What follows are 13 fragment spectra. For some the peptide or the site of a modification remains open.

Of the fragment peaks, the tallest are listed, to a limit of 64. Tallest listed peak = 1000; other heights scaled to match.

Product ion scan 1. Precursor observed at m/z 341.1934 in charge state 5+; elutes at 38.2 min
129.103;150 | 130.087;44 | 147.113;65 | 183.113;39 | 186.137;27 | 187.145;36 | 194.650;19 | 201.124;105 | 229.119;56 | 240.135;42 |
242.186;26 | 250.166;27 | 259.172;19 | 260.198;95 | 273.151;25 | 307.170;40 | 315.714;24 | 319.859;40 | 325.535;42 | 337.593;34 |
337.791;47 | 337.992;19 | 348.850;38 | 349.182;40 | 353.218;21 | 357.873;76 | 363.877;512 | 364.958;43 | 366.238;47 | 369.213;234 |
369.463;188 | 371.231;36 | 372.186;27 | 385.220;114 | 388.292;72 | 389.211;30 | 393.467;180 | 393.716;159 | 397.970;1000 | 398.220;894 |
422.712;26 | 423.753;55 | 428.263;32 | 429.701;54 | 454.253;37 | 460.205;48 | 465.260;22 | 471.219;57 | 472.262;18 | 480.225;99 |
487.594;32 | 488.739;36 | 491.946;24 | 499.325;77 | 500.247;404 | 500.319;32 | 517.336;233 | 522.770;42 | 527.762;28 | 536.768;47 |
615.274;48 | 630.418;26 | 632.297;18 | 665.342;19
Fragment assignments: 147.113 y1 +K | 260.198 y2 +L | 388.292 y3 +K | 194.650 y3++ | 517.336 y4 +E | 259.172 y4++ | 630.418 y5 +I | 315.714 y5++ | 366.238 y6++ +T | 423.753 y7++ +D | 325.535 y8+++ +K | 363.877 y9+++ +D | 454.253 y11+++ +RD | 491.946 y12+++ +L | 229.119 b2 +LD | 307.170 b5++ +LRD | 536.768 b9++ | 129.103 y1-H2O | 130.087 y1-NH3 | 242.186 y2-H2O | 186.137 y3-NH3++ | 499.325 y4-H2O | 250.166 y4-H2O++ | 527.762 b9-H2O++ | 201.124 a2 | 337.593 precursor-H2O^5 | 337.791 precursor-NH3^5 | 353.218 int IEK-H2O | 371.231 int IEK | 385.220 int DLR | 460.205 int DKDT | 500.247 int DLRD | 337.992 precursor-NH3^5 isotope
Leading candidate: LDLRDDKDTIEKLK (0.99)
Modifications: none
Cleavages seen: 11 of 13

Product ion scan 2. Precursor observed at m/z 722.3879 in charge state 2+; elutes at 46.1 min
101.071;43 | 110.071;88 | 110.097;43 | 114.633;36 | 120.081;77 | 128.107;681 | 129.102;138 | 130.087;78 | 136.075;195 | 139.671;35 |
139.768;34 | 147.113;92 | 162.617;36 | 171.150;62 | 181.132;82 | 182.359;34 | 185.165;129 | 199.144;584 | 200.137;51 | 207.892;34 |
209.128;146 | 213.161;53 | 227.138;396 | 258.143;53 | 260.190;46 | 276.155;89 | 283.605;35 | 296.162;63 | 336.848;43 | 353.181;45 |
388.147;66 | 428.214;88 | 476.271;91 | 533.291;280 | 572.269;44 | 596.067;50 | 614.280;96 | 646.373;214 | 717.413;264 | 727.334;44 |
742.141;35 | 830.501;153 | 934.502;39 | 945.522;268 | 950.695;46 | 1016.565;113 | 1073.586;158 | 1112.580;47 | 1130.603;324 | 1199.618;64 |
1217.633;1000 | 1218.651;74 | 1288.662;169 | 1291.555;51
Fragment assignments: 147.113 y1 +K | 276.155 y2 +E | 476.271 y4 +SI | 533.291 y5 +G | 646.373 y6 +L | 717.413 y7 +A | 830.501 y8 +L | 945.522 y9 +D | 1016.565 y10 +A | 1073.586 y11 +G | 1130.603 y12 +G | 1217.633 y13 +S | 1288.662 y14 +A | 227.138 b2 +(ac)-LA | 428.214 b5 +SGG | 614.280 b7 +AD | 129.102 y1-H2O | 130.087 y1-NH3 | 258.143 y2-H2O | 1199.618 y13-H2O | 209.128 b2-H2O | 296.162 b3-H2O | 353.181 b4-H2O | 128.107 a1 | 199.144 a2
Leading candidate: (ac)-LASGGADLALGSIEK (0.99)
Modifications: acetylation on the N-terminus
Cleavages seen: 13 of 14

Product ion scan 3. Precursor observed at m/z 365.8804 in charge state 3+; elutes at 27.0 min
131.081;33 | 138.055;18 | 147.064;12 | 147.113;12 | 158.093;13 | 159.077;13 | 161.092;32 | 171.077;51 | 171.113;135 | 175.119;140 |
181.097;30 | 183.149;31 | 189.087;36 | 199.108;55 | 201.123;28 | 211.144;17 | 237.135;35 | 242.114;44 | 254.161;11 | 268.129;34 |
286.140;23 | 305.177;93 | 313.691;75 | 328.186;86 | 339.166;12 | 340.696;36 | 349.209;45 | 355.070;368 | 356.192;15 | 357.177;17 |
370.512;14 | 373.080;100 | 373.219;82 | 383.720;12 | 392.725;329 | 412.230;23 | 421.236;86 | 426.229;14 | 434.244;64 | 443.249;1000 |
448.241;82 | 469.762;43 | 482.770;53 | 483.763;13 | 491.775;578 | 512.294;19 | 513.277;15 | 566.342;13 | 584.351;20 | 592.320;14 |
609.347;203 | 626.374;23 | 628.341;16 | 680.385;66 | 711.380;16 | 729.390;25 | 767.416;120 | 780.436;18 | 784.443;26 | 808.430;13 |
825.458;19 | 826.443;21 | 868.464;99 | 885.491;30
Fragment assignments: 175.119 y1 +R | 373.219 y3 +PT | 626.374 y5 +PR | 313.691 y5++ | 349.209 y6++ +A | 784.443 y7 +S | 392.725 y7++ | 885.491 y8 +T | 443.249 y8++ | 491.775 y9++ +P | 328.186 y9+++ | 211.144 b2 +LP | 158.093 y1-NH3 | 356.192 y3-NH3 | 512.294 y4-NH3 | 609.347 y5-NH3 | 305.177 y5-NH3++ | 680.385 y6-NH3 | 340.696 y6-NH3++ | 767.416 y7-NH3 | 383.720 y7-H2O++ | 868.464 y8-NH3 | 434.244 y8-H2O++ | 482.770 y9-H2O++ | 183.149 a2 | 131.081 int SA-CO | 159.077 int SA | 161.092 int TS-CO | 171.077 int TS-H2O | 171.113 int PT-CO | 181.097 int PT-H2O | 189.087 int TS | 199.108 int PT | 254.161 int PR | 268.129 int PTS-H2O | 286.140 int PTS | 357.177 int PTSA | 412.230 int SAPR
Leading candidate: LPTSAPRPTR (0.99)
Modifications: none
Cleavages seen: 7 of 9

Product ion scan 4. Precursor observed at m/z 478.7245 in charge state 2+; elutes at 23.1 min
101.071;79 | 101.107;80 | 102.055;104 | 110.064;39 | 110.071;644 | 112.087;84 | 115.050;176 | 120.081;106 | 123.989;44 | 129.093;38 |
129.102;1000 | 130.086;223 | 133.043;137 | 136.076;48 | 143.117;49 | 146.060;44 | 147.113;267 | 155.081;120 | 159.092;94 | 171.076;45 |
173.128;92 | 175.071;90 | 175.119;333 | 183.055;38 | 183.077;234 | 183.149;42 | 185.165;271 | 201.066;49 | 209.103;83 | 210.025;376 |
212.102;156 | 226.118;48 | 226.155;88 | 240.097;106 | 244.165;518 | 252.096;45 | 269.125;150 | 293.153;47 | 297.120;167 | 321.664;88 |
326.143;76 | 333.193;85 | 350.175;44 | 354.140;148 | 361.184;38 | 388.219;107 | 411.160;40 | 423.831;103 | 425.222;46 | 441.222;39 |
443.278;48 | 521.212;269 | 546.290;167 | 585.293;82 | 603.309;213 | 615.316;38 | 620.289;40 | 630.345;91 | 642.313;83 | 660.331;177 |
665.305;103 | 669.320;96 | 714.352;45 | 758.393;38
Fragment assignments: 147.113 y1 +K | 244.165 y2 +P | 388.219 y4 +GS | 546.290 y6 +GT | 603.309 y7 +G | 660.331 y8 +G | 183.077 b2 +(pyro)-QA | 240.097 b3 +G | 297.120 b4 +G | 354.140 b5 +G | 411.160 b6 +G | 129.102 y1-H2O | 130.086 y1-NH3 | 226.155 y2-H2O | 585.293 y7-H2O | 293.153 y7-H2O++ | 321.664 y8-H2O++ | 350.175 y9-H2O++ | 155.081 a2 | 212.102 a3 | 269.125 a4 | 326.143 a5 | 101.071 imm Q | 101.107 imm K
Leading candidate: (pyro)-QAGGGGGTGSPK (0.99)
Modifications: cyclisation to pyroglutamate on the N-terminus
Cleavages seen: 8 of 11

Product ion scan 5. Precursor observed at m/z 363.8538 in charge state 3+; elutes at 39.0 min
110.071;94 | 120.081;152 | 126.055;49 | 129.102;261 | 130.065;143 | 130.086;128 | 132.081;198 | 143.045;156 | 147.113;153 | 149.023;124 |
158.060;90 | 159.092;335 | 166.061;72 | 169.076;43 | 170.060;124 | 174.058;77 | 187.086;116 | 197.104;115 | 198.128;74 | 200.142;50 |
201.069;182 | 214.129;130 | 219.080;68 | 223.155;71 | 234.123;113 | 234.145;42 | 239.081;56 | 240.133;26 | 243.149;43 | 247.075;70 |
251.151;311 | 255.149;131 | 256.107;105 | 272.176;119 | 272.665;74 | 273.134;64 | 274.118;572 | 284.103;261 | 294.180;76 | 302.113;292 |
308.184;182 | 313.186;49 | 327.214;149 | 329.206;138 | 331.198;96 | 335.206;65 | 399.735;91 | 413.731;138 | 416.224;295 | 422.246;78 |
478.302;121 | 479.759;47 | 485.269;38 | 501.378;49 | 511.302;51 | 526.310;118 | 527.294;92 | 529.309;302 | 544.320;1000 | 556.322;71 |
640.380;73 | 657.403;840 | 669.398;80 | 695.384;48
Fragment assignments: 147.113 y1 +K | 234.145 y2 +S | 331.198 y3 +P | 544.320 y5 +GR | 272.665 y5++ | 657.403 y6 +L | 329.206 y6++ | 422.246 y7++ +W | 479.759 y8++ +N(deam) | 247.075 b2 +MN(deam) | 129.102 y1-H2O | 130.086 y1-NH3 | 313.186 y3-H2O | 526.310 y5-H2O | 527.294 y5-NH3 | 640.380 y6-NH3 | 413.731 y7-NH3++ | 219.080 a2 | 327.214 int LGR | 159.092 imm W
Leading candidate: MN(deam)WLGRPSK (0.99)
Modifications: deamidation on N2
Cleavages seen: 7 of 8

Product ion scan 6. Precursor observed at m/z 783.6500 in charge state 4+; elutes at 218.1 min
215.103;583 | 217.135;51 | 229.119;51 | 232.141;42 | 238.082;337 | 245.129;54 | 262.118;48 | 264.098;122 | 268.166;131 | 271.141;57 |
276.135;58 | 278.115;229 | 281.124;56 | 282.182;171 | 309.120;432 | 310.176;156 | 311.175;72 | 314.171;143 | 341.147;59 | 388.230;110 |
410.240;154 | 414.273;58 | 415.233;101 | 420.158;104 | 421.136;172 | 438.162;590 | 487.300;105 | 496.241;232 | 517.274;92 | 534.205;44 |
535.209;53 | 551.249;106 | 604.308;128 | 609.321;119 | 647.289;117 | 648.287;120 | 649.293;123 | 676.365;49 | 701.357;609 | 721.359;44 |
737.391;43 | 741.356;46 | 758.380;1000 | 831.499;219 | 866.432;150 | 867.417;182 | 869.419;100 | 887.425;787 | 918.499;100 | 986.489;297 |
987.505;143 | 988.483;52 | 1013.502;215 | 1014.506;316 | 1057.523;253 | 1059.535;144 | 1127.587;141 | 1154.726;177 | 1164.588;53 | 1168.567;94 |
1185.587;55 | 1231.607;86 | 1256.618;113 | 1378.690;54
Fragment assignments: 388.230 y3 +NVR | 517.274 y4 +E | 604.308 y5 +S | 701.357 y6 +P | 758.380 y7 +G | 887.425 y8 +E | 986.489 y9 +V | 1057.523 y10 +A | 1185.587 y11 +Q | 1256.618 y12 +A | 215.103 b2 +DV | 314.171 b3 +V | 988.483 b8 | 1059.535 b9 +A | 1231.607 b11 +TA | 1378.690 b12 +F | 741.356 y7-NH3 | 869.419 y8-H2O | 1168.567 y11-NH3 | 229.119 int VE | 262.118 int FN | 271.141 int AQA | 276.135 int FQ | 278.115 int NY | 282.182 int PLA | 410.240 int PLAQ
Leading candidate: DVVFNYLHATAFQGTPLAQAVEGPSENVR as its M+1 isotope (0.90)
Modifications: none
Cleavages seen: 16 of 28

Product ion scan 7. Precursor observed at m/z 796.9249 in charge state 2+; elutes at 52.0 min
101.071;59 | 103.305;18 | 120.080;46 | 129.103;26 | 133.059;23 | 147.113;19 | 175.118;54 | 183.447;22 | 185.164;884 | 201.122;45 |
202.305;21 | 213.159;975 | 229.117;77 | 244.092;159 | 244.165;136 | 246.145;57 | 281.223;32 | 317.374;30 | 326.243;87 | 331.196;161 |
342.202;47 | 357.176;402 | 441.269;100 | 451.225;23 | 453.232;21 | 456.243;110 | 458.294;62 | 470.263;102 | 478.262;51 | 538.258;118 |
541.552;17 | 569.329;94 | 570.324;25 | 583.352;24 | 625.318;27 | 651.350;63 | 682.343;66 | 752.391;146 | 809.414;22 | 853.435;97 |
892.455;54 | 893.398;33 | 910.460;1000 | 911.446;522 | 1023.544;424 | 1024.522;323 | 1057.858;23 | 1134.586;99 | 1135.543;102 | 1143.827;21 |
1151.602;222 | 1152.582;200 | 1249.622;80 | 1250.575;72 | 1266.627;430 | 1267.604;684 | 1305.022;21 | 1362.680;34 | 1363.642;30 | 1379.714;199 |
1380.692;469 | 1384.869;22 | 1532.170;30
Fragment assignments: 175.118 y1 +R | 451.225 y3 +FE | 538.258 y4 +S | 651.350 y5 +I | 752.391 y6 +T | 853.435 y7 +T | 910.460 y8 +G | 1023.544 y9 +L | 1151.602 y10 +Q | 1266.627 y11 +D | 1379.714 y12 +L | 213.159 b2 +VL | 326.243 b3 +L | 441.269 b4 +D | 569.329 b5 +Q | 892.455 y8-H2O | 1134.586 y10-NH3 | 1362.680 y12-NH3 | 185.164 a2 | 201.122 int IS | 229.117 int LD | 244.092 int DQ | 342.202 int LLD | 357.176 int LDQ | 470.263 int LLDQ | 101.071 imm Q | 120.080 imm F
Leading candidate: VLLDQLGTTISFER as its M+1 isotope (0.60) or VLLDQ(deam)LGTTISFER (0.30)
The 1 Da shift has two readings: isotope or deamidation.

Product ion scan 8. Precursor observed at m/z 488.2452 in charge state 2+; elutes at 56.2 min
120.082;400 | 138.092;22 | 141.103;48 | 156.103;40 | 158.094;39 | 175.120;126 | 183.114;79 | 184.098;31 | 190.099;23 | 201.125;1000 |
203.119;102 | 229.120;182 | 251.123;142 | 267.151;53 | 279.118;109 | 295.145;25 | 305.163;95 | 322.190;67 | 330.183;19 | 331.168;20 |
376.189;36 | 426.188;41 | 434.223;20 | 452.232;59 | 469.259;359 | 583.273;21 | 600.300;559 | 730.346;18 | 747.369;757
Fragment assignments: 175.120 y1 +R | 322.190 y2 +F | 469.259 y3 +F | 600.300 y4 +M | 747.369 y5 +F | 229.120 b2 +DL | 376.189 b3 +F | 158.094 y1-NH3 | 305.163 y2-NH3 | 452.232 y3-NH3 | 583.273 y4-NH3 | 730.346 y5-NH3 | 201.125 a2 | 251.123 int FM-CO | 267.151 int FF-CO | 279.118 int FM | 295.145 int FF | 426.188 int FMF | 120.082 imm F
Leading candidate: DLFMFFR (0.99)
Modifications: none
Cleavages seen: 5 of 6

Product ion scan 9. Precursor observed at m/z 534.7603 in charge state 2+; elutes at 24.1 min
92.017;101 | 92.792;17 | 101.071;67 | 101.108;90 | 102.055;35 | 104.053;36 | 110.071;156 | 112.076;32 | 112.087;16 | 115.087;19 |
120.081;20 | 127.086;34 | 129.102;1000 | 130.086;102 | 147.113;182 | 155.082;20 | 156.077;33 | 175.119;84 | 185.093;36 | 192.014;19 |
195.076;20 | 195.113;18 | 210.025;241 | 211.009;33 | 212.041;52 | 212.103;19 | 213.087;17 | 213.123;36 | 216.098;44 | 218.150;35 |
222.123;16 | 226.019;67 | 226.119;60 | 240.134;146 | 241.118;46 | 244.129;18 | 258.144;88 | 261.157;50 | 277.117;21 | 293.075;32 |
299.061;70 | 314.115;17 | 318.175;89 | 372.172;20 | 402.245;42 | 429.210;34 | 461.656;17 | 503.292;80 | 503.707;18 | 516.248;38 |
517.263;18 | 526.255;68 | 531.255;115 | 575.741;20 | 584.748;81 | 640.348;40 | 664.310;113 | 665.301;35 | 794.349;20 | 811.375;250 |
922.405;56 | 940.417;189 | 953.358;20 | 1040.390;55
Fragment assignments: 147.113 y1 +K | 261.157 y2 +N | 318.175 y3 +G | 664.310 y6 +MSQ | 811.375 y7 +F | 940.417 y8 +E | 258.144 b2 +KE | 922.405 b8 | 129.102 y1-H2O | 130.086 y1-NH3 | 244.129 y2-NH3 | 429.210 y4-NH3 | 794.349 y7-NH3 | 240.134 b2-H2O | 241.118 b2-NH3 | 101.108 a1 | 101.071 imm Q | 102.055 imm E | 104.053 imm M | 120.081 imm F
Leading candidate: KEFMSQGNK (0.99)
Modifications: none
Cleavages seen: 6 of 8

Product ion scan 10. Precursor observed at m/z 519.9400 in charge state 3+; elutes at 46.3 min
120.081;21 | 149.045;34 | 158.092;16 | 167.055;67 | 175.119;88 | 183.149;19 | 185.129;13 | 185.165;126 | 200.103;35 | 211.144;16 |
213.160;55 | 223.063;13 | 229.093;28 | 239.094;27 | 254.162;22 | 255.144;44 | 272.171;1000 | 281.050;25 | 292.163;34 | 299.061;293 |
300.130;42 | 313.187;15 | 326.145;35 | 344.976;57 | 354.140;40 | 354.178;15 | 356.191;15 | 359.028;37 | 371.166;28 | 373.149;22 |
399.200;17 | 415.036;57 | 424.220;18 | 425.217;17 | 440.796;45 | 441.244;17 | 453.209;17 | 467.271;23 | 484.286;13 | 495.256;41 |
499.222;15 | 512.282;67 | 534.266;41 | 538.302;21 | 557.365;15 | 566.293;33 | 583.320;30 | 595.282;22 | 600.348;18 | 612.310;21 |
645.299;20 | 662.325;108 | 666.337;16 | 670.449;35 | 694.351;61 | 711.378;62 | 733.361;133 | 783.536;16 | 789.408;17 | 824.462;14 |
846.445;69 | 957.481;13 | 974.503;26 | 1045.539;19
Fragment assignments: 175.119 y1 +R | 272.171 y2 +P | 534.266 y4 +FD | 662.325 y5 +Q | 733.361 y6 +A | 846.445 y7 +L | 974.503 y8 +Q | 1045.539 y9 +A | 213.160 b2 +IV | 441.244 b5 +GGN | 512.282 b6 +A | 583.320 b7 +A | 711.378 b8 +Q | 824.462 b9 +L | 158.092 y1-NH3 | 254.162 y2-H2O | 255.144 y2-NH3 | 645.299 y5-NH3 | 957.481 y8-NH3 | 424.220 b5-NH3 | 495.256 b6-NH3 | 566.293 b7-NH3 | 694.351 b8-NH3 | 185.165 a2 | 484.286 a6 | 185.129 int LA | 200.103 int AQ | 229.093 int GGN | 300.130 int GGNA | 313.187 int AQL | 120.081 imm F
Leading candidate: IVGGNAAQLAQFDPR as its M+1 isotope (0.90)
Modifications: none
Cleavages seen: 10 of 14

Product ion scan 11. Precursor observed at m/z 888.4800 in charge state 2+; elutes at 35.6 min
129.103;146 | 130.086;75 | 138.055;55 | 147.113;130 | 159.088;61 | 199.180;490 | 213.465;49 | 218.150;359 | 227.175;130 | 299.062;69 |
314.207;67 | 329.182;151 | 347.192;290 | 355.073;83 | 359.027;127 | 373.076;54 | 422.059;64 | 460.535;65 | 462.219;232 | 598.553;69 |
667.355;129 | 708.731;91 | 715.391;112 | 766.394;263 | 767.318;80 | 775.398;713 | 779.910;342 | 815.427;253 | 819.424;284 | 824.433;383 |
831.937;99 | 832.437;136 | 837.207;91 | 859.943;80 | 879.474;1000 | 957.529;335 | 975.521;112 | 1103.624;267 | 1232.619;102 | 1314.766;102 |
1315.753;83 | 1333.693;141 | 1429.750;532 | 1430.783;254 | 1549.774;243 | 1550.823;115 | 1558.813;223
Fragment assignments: 147.113 y1 +K | 218.150 y2 +A | 347.192 y3 +E | 462.219 y4 +D | 819.424 y7 +PFI | 975.521 y8 +R | 1103.624 y9 +K | 667.355 y11++ +TE | 1549.774 y13 +SE | 775.398 y13++ | 831.937 y14++ +L | 227.175 b2 +LL | 314.207 b3 +S | 957.529 b8 | 715.391 b12++ | 1558.813 b13 +E | 779.910 b13++ | 815.427 b14++ +A | 129.103 y1-H2O | 130.086 y1-NH3 | 329.182 y3-H2O | 766.394 y13-H2O++ | 199.180 a2 | 879.474 precursor-H2O++ | 832.437 y14++ isotope
Leading candidate: LLSETEKRPFIDEAK (0.99)
Modifications: none
Cleavages seen: 11 of 14

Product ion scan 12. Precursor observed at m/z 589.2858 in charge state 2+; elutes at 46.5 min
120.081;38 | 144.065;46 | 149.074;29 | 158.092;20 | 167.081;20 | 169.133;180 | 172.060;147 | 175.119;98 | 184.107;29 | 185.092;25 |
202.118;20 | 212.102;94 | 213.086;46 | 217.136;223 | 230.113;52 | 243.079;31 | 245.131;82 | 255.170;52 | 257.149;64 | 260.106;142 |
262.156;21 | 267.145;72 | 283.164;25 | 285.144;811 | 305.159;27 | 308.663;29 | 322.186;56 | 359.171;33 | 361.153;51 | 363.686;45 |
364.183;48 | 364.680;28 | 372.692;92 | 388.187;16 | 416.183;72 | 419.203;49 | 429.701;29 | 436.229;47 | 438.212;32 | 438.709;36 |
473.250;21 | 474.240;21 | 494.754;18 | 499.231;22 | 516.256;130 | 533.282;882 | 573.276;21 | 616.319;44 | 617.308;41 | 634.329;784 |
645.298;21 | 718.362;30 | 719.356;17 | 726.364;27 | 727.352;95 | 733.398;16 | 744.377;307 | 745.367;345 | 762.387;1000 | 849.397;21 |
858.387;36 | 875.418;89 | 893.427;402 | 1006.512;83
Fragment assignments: 175.119 y1 +R | 322.186 y2 +F | 436.229 y3 +N | 533.282 y4 +P | 267.145 y4++ | 634.329 y5 +T | 762.387 y6 +Q | 893.427 y7 +M | 1006.512 y8 +L | 172.060 b1 +(ac)-E | 285.144 b2 +L | 416.183 b3 +M | 158.092 y1-NH3 | 305.159 y2-NH3 | 419.203 y3-NH3 | 516.256 y4-NH3 | 616.319 y5-H2O | 617.308 y5-NH3 | 308.663 y5-H2O++ | 744.377 y6-H2O | 745.367 y6-NH3 | 372.692 y6-H2O++ | 875.418 y7-H2O | 438.212 y7-H2O++ | 438.709 y7-NH3++ | 494.754 y8-H2O++ | 144.065 a1 | 257.149 a2 | 388.187 a3 | 184.107 int PN-CO | 202.118 int QT-CO | 212.102 int PN | 217.136 int LM-CO | 230.113 int QT | 245.131 int LM | 260.106 int MQ | 359.171 int PNF | 361.153 int MQT | 474.240 int LMQT | 120.081 imm F
Leading candidate: (ac)-ELMQTPNFR (0.99)
Modifications: acetylation on the N-terminus
Cleavages seen: 8 of 8

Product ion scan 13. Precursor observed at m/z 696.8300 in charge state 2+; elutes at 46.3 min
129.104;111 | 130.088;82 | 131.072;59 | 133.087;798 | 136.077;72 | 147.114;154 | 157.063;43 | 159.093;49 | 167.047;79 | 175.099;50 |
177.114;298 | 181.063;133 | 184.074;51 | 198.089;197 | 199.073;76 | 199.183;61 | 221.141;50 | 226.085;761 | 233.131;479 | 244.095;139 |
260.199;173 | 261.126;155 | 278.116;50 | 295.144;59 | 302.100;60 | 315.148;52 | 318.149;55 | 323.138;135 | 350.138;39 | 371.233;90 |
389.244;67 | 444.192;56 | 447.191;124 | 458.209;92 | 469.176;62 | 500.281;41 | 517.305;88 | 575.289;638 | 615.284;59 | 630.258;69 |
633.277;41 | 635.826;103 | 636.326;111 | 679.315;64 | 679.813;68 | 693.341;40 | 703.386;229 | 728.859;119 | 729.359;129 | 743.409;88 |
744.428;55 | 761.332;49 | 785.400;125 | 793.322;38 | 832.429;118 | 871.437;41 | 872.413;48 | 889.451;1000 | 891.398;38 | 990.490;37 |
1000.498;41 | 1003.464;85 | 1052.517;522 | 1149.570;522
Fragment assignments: 147.114 y1 +K | 260.199 y2 +I | 389.244 y3 +E | 517.305 y4 +Q | 703.386 y5 +W | 832.429 y6 +E | 889.451 y7 +G | 1052.517 y8 +Y | 1149.570 y9 +P | 575.289 y9++ | 244.095 b2 +(ac)-SN | 129.104 y1-H2O | 130.088 y1-NH3 | 371.233 y3-H2O | 500.281 y4-NH3 | 871.437 y7-H2O | 226.085 b2-H2O | 323.138 b3-H2O | 233.131 int PY-CO | 261.126 int PY | 315.148 int WQ | 318.149 int PYG | 350.138 int YGE | 444.192 int EWQ | 447.191 int PYGE | 633.277 int PYGEW | 761.332 int PYGEWQ | 136.077 imm Y | 159.093 imm W
Leading candidate: (ac)-SNPYGEWQEIK (0.99)
Modifications: acetylation on the N-terminus
Cleavages seen: 9 of 10

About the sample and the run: Organism(s): Homo sapiens. Proteolysis was carried out with trypsin. Fragmented using HCD.